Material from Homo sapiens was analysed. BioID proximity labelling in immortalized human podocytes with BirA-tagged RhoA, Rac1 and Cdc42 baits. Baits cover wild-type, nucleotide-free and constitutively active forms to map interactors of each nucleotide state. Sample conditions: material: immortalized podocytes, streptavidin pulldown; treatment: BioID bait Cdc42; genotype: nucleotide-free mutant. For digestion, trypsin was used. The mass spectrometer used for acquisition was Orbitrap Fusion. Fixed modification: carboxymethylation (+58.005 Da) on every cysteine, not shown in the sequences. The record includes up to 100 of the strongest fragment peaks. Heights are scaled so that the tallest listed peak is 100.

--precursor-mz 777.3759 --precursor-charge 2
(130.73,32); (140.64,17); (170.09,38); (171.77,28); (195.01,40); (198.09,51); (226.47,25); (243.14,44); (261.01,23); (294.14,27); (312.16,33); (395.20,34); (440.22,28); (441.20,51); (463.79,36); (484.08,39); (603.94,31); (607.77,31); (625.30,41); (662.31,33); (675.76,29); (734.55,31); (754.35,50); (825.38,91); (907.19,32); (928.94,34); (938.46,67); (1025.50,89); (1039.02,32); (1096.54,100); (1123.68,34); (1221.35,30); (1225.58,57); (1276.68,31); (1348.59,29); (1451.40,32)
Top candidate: QSLEASLAETEGRY [almost certain]
Modifications: none
Precursor mass error: +0.2 ppm
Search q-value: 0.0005
Organism: Homo sapiens
Observed mass: 1552.737 Da
Peak annotations:
m/z 198.09: b2-H2O
m/z 243.14: LE internal
m/z 312.16: b3-NH3
m/z 395.20: y3
m/z 440.22: b4-H2O
m/z 441.20: b4-NH3
m/z 625.30: y5
m/z 754.35: y6
m/z 825.38: y7
m/z 938.46: y8
m/z 1025.50: y9
m/z 1096.54: y10
m/z 1225.58: y11